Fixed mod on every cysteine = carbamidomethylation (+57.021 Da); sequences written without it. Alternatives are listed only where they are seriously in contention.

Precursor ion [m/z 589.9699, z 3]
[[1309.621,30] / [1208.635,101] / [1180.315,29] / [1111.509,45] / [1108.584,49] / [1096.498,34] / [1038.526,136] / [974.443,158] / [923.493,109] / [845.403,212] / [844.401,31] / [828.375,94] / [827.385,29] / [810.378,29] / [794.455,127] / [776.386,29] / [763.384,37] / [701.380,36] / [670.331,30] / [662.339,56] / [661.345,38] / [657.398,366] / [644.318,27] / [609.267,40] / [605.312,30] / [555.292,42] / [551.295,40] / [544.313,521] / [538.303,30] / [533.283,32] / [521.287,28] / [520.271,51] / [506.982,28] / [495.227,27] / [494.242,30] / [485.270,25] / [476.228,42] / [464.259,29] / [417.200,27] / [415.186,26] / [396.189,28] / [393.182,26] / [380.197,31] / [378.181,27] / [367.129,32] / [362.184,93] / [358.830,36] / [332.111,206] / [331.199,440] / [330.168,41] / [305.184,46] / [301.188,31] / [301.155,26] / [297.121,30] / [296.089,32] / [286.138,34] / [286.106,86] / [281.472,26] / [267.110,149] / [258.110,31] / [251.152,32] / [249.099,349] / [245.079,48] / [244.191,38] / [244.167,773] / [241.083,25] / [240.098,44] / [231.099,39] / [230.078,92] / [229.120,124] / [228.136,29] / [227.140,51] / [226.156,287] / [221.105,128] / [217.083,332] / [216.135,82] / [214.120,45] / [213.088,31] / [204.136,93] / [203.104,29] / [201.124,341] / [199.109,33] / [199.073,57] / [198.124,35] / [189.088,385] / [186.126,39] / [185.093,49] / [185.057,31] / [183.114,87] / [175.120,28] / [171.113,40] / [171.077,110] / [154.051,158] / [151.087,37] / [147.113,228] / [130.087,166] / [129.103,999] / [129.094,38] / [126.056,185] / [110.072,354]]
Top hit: KSSEQGLDEHINVSPK
Conf.: confident
Other contenders: none close
Precursor mass error: +4.5 ppm | Matched intensity: 53% | Cleavages seen: 10 of 15 | From protein: Sciellin (SCEL, O95171) | Location: 462-477 | Observed mass: 1766.888 Da
Interpreted peaks: 110.072 immonium H, 129.103 y1-H2O, 130.087 y1-NH3, 147.113 y1, 198.124 b2-H2O, 199.109 b2-NH3, 216.135 b2, 226.156 y2-H2O, 227.140 y2-NH3, 244.167 y2, 286.138 b3-NH3, 331.199 y3, 362.184 internal EHI-H2O, 380.197 internal EHI, 415.186 b4-NH3, 544.313 y5, 657.398 y6, 794.455 y7, 827.385 b8-H2O, 828.375 b8-NH3, 845.403 b8, 923.493 y8, 974.443 b9, 1038.526 y9, 1111.509 b10, 1208.635 y11

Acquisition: The sample under study is from Homo sapiens. Precursors were fragmented using HCD.